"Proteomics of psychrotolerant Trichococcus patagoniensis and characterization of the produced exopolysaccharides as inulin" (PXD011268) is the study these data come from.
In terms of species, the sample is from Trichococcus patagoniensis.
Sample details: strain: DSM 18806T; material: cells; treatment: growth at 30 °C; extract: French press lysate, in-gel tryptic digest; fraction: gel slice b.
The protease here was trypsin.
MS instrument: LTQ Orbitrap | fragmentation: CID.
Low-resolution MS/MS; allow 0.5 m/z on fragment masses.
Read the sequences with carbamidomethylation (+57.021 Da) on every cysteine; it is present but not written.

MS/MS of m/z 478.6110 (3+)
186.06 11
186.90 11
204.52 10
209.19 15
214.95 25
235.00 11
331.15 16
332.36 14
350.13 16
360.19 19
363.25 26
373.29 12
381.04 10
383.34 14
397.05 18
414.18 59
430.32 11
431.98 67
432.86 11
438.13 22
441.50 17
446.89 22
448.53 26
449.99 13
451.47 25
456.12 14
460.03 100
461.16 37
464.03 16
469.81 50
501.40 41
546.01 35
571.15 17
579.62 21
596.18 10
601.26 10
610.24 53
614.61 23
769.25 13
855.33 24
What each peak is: y10++ 546.01 | y11++ 610.24 | b2 214.95 | b5 571.15 | b8 855.33 | b9++ 501.40 | b11++ 579.62 | y4 or y8++ 431.98
Likeliest peptide: TLEQVGKVFGVTR [high, 90%]
Matched intensity: 29% | Bond coverage: 6 of 12 | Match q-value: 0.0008 | Precursor neutral mass: 1432.811 Da | Residues the ladder does not order: T1-L2, Q4-V5, G6-V8, G10-V11, T12-R13